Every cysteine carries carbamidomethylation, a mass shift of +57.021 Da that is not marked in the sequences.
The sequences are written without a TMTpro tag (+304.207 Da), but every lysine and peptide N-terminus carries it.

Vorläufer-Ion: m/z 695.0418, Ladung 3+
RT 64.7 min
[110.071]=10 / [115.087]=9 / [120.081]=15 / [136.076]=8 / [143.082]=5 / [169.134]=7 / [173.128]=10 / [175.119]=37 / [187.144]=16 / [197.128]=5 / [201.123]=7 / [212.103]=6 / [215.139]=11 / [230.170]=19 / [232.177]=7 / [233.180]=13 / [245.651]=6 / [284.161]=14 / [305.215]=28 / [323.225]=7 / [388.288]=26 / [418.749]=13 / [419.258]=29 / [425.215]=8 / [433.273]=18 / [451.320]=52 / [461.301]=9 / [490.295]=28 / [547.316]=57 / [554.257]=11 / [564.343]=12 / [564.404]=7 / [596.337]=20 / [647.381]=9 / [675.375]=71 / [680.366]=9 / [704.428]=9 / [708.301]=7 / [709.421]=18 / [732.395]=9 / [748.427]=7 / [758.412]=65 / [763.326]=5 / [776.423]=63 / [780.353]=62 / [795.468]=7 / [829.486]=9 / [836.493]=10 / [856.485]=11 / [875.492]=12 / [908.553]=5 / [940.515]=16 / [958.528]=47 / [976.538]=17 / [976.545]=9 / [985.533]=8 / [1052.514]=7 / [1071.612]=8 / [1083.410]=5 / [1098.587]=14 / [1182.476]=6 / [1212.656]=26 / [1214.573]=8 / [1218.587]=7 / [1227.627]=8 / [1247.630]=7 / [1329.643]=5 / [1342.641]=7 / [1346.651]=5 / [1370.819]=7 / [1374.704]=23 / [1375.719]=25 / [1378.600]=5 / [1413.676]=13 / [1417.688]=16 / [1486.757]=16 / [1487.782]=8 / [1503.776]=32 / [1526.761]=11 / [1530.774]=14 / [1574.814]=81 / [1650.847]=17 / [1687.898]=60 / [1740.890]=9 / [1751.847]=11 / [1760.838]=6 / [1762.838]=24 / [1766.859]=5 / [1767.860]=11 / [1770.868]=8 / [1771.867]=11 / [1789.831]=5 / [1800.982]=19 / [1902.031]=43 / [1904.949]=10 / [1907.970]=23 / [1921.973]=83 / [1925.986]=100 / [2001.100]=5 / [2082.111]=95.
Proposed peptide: QYIFEFDKNDR (90%)
Modifications: only the fixed ones | Mass error: +0.2 ppm | Share of listed intensity explained: 14% | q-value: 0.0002 | Protein match: Teneurin transmembrane protein 4 (Tenm4, A0ABK0LJN5) | Order not fixed by the main ion series: F6-D7, K8-D10
Peak identities:
120.081	imm F
136.076	imm Y
175.119	y1
305.215	tag ion
418.749	y4++
433.273	b1
596.337	b2
709.421	b3
836.493	y4
856.485	b4
985.533	b5
1098.587	y6
1227.627	y7
1247.630	b7
1374.704	y8
1487.782	y9
1650.847	y10

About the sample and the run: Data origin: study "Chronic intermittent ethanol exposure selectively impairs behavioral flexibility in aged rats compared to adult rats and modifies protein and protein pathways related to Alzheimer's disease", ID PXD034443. Sampled organism(s): Rattus norvegicus. Sample details: material: hippocampus; time: aged (70 weeks old at start); tmt mix: ethanol gavage and water gavage rats; fraction: 7. The proteins underwent trypsin digestion. Instrument for these spectra: Q Exactive HF.